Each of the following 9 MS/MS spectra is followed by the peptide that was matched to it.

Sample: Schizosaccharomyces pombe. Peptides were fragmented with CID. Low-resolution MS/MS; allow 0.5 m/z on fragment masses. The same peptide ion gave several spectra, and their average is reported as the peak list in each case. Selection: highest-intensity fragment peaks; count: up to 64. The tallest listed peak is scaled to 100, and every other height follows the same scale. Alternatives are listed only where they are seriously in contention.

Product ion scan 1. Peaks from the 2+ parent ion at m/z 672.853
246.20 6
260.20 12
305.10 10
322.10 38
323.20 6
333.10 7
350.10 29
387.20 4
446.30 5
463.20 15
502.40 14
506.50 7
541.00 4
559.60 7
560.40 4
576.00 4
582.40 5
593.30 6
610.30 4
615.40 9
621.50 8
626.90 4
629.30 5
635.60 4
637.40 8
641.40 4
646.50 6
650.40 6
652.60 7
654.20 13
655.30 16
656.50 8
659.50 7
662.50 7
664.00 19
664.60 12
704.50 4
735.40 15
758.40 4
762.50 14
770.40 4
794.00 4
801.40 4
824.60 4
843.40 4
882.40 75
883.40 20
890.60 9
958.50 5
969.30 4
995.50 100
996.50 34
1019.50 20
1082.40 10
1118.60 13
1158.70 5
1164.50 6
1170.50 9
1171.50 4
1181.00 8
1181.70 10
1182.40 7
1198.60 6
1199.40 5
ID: WYIFNDFLVK, probability 0.99
Molecular formula: C69H93N13O15
Ions assigned:
y(2): 246.20
a(2): 322.10
b(2)-17: 333.10
b(2): 350.10
b(3): 463.20
a(4): 582.40
b(4): 610.30
p-18^2+: 664.00
y(6): 735.40
y(7): 882.40
y(7) isotope: 883.40
b(7)-17: 969.30
y(8): 995.50
y(8) isotope: 996.50
b(8)-17: 1082.40
y(9): 1158.70
b(9): 1198.60
b(9) isotope: 1199.40

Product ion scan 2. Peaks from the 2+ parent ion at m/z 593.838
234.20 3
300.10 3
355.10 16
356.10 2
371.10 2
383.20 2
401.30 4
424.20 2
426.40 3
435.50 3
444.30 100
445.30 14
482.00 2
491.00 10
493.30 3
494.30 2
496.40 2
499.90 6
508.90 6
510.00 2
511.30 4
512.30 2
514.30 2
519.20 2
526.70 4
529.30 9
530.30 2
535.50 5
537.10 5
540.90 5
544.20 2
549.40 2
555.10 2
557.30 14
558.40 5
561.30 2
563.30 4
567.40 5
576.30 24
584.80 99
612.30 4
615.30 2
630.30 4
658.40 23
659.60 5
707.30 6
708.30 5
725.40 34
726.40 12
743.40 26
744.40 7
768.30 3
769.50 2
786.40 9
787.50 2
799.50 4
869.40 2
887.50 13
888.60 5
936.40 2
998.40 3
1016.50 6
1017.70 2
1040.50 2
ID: VAETQTIPLSK, probability 0.99
Molecular formula: C52H91N13O18
Ions assigned:
y(2): 234.20
b(3): 300.10
b(4)-18: 383.20
b(4): 401.30
y(4): 444.30
y(4) isotope: 445.30
b(5)-18: 511.30
b(5): 529.30
b(5) isotope: 530.30
y(5): 557.30
y(5) isotope: 558.40
p-18^2+: 584.80
b(6)-18: 612.30
b(6): 630.30
y(6): 658.40
y(6) isotope: 659.60
b(7)-18: 725.40
b(7): 743.40
b(7) isotope: 744.40
y(7): 786.40
y(7) isotope: 787.50
y(8)-18: 869.40
y(8): 887.50
y(8) isotope: 888.60
b(9)-17: 936.40
y(9): 1016.50
b(10): 1040.50

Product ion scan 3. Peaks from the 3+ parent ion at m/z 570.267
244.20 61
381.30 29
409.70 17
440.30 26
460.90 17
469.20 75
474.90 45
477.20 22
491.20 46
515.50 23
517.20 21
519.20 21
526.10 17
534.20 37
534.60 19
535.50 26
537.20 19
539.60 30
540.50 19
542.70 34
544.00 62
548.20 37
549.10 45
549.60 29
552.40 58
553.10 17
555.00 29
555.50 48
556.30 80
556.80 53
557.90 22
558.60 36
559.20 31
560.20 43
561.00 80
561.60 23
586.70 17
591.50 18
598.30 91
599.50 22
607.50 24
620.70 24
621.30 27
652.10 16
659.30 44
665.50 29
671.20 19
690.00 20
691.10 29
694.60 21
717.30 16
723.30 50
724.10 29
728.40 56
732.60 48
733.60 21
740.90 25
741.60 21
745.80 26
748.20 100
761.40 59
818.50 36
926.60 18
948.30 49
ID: TPLESAEYGYEFFR, probability 0.99
Molecular formula: C80H109N17O25
Ions assigned:
y(5)^2+: 381.30
y(6)^2+: 409.70
y(3): 469.20
b(9)^2+: 474.90
y(7)^2+: 491.20
y(9)^2+: 591.50
y(4): 598.30
b(11)^2+: 620.70
b(12)^2+: 694.60
b(7): 728.40
y(5): 761.40
y(6): 818.50
b(9): 948.30

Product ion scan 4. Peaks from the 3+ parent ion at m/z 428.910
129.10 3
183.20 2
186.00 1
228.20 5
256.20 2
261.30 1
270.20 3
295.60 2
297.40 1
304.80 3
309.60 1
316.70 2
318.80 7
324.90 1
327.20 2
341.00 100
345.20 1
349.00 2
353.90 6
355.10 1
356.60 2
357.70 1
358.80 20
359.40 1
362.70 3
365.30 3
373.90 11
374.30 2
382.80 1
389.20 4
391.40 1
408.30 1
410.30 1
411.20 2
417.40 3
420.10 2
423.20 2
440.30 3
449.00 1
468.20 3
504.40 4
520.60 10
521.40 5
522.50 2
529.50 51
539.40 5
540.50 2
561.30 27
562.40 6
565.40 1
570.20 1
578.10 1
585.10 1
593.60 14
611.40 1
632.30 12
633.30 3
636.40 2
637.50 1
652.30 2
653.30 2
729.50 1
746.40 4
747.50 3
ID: VKPTLNAGDIEK, probability 0.99
Molecular formula: C56H97N15O19
Ions assigned:
y(1)-18: 129.10
b(2): 228.20
b(5)^2+: 270.20
y(6)^2+: 316.70
b(6)^2+: 327.20
b(7)^2+: 362.70
y(7)^2+: 373.90
y(3): 389.20
y(4): 504.40
y(10)-18^2+: 520.60
y(10)^2+: 529.50
b(5): 539.40
b(5) isotope: 540.50
y(5): 561.30
y(5) isotope: 562.40
y(11)^2+: 593.60
y(6): 632.30
y(6) isotope: 633.30
b(6): 653.30
y(7): 746.40
y(7) isotope: 747.50

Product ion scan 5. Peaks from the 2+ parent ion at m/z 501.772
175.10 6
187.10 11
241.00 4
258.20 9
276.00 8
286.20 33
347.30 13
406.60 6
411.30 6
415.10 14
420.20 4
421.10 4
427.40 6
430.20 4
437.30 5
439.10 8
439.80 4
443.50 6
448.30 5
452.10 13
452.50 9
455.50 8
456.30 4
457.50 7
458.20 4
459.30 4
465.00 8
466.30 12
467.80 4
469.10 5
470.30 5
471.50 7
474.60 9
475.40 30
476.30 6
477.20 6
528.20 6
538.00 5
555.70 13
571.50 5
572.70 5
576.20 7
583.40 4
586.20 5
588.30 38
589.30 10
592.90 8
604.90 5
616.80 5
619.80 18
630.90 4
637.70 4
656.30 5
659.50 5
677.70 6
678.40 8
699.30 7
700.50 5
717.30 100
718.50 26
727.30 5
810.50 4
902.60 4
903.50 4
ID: VWELQATR, probability 0.99
Molecular formula: C45H71N13O13
Ions assigned:
y(1): 175.10
a(2) or y(2)-18: 258.20
y(2): 276.00
b(2): 286.20
y(3): 347.30
b(3): 415.10
y(7)^2+: 452.10
y(4)-17: 458.20
y(4): 475.40
y(4) isotope: 476.30
b(4): 528.20
y(5): 588.30
y(5) isotope: 589.30
b(5): 656.30
y(6): 717.30
b(6): 727.30
b(7)-18: 810.50

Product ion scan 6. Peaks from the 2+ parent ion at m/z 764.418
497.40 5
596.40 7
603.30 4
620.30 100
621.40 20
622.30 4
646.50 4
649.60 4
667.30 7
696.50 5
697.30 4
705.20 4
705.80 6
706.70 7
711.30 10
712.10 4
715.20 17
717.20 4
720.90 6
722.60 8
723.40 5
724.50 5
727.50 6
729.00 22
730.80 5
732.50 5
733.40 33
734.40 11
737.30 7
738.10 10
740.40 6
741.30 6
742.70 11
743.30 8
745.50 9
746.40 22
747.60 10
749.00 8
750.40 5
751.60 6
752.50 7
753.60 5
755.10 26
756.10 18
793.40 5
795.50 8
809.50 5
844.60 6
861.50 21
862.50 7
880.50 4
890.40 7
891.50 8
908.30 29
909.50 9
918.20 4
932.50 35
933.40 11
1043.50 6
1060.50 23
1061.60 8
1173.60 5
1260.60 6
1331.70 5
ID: VPASLQAQLPFNSR, probability 0.99
Molecular formula: C68H110N20O20
Ions assigned:
b(6): 596.40
y(5)-17: 603.30
y(5): 620.30
y(5) isotope: 621.40
b(7): 667.30
y(13)^2+: 715.20
y(6): 733.40
y(6) isotope: 734.40
b(8): 795.50
y(7): 861.50
y(7) isotope: 862.50
a(9): 880.50
b(9)-17: 891.50
y(8): 932.50
y(8) isotope: 933.40
y(9)-17: 1043.50
y(9): 1060.50
y(9) isotope: 1061.60
y(10): 1173.60
y(11): 1260.60
y(12): 1331.70

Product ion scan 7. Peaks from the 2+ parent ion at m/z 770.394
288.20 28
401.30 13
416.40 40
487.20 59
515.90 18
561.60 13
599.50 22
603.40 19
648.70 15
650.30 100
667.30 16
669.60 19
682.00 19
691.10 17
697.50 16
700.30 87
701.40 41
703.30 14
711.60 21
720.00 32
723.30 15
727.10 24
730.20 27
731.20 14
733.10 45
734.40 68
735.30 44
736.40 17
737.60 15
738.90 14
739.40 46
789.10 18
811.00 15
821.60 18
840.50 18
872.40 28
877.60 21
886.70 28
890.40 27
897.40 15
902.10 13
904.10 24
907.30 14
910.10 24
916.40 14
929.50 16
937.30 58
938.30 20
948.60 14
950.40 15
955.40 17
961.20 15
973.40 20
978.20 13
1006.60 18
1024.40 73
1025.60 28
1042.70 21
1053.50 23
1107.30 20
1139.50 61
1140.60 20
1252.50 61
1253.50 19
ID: STVLDSWTYAQLR, probability 0.99
Molecular formula: C69H106N18O22
Ions assigned:
y(2) or b(3): 288.20
b(4): 401.30
y(3): 416.40
y(4): 487.20
b(6): 603.40
y(5): 650.30
y(12)^2+: 727.10
b(8)-18: 872.40
b(8): 890.40
y(7): 937.30
y(7) isotope: 938.30
y(8): 1024.40
y(8) isotope: 1025.60
b(9): 1053.50
y(9): 1139.50
y(9) isotope: 1140.60
y(10) or b(11): 1252.50

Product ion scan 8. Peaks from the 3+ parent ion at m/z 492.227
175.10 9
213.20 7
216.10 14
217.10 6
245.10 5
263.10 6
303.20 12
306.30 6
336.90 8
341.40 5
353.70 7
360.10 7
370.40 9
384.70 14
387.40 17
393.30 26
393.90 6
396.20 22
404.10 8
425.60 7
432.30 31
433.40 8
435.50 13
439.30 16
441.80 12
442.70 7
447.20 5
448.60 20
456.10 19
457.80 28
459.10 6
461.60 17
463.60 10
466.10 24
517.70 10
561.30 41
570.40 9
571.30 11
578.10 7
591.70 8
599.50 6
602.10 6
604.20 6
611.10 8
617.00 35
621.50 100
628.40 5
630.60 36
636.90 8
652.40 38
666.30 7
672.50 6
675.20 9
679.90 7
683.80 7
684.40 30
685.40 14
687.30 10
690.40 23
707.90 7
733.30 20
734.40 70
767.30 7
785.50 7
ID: TNPEELTEEEQR, probability 0.99
Molecular formula: C59H95N17O27
Ions assigned:
y(1): 175.10
b(2): 216.10
y(2): 303.20
y(6)-18^2+: 387.40
b(7)^2+: 393.30
y(6)^2+: 396.20
y(3): 432.30
y(3) isotope: 433.40
b(8)^2+: 457.80
y(8)^2+: 517.70
y(4): 561.30
b(5): 571.30
y(10)-18^2+: 621.50
y(10)^2+: 630.60
b(6)-18: 666.30
b(6): 684.40
b(6) isotope: 685.40
y(11)^2+: 687.30
y(5): 690.40
b(7): 785.50

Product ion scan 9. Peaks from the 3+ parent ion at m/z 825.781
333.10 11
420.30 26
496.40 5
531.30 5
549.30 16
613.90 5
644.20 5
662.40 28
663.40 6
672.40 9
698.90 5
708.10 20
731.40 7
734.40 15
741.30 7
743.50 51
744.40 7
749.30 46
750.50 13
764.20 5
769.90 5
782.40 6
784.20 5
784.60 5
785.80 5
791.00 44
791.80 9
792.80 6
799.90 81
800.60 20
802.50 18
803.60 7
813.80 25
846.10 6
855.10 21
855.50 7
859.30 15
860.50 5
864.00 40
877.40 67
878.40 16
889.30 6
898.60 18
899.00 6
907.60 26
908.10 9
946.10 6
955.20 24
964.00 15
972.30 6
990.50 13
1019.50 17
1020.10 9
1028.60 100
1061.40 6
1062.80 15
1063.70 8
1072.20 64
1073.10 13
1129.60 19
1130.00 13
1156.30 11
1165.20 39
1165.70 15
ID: YQVEWLPRPFLSIPSLESSVK, probability 0.90
Molecular formula: C117H179N27O32
Ions assigned:
y(3): 333.10
y(4): 420.30
y(5)-18: 531.30
y(5): 549.30
y(6): 662.40
y(6) isotope: 663.40
y(7)-18: 731.40
y(7): 749.30
b(14)-18^2+: 855.10
b(14)^2+: 864.00
b(15)-18^2+ or b(7)-18: 898.60
b(15)^2+: 907.60
b(16)-18^2+: 955.20
b(16)^2+: 964.00
b(17)^2+: 1028.60
b(18)^2+: 1072.20
b(20)-18^2+: 1156.30
b(20)^2+: 1165.20